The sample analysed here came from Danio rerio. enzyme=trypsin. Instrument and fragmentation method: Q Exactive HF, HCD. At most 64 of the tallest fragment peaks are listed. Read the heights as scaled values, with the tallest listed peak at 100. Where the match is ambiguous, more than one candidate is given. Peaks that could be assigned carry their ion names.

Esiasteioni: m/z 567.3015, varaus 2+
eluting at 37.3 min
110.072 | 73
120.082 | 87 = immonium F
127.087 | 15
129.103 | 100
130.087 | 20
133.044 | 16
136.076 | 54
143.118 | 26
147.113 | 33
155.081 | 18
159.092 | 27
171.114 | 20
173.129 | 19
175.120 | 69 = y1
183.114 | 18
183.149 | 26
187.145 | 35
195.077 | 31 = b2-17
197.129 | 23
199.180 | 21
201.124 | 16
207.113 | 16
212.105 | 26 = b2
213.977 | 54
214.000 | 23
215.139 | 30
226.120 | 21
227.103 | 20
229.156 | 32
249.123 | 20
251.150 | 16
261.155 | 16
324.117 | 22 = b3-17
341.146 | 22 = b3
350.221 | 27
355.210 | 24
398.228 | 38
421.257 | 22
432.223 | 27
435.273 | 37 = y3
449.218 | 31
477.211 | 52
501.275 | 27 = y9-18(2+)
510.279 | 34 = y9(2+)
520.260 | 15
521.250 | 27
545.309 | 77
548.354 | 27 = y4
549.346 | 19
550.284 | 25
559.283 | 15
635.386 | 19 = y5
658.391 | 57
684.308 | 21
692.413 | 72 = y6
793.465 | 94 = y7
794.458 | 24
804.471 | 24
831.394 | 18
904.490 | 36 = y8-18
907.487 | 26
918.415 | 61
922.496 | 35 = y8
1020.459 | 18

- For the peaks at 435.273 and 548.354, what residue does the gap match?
  A difference of 113.081 is observed; it matches leucine or isoleucine (L/I), residue mass 113.084.

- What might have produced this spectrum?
  NPETGSIFIR - near certain, 99%

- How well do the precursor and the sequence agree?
  Calculated m/z: 567.3011; error: +0.7 ppm.

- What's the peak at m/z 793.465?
  Identity of m/z 793.465: y7 - the last 7 residues (TGSIFIR), charge 1+.

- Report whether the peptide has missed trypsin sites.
  Zero missed sites.

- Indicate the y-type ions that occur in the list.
  y1, y3, y4, y5, y6, y7, y8 and y9.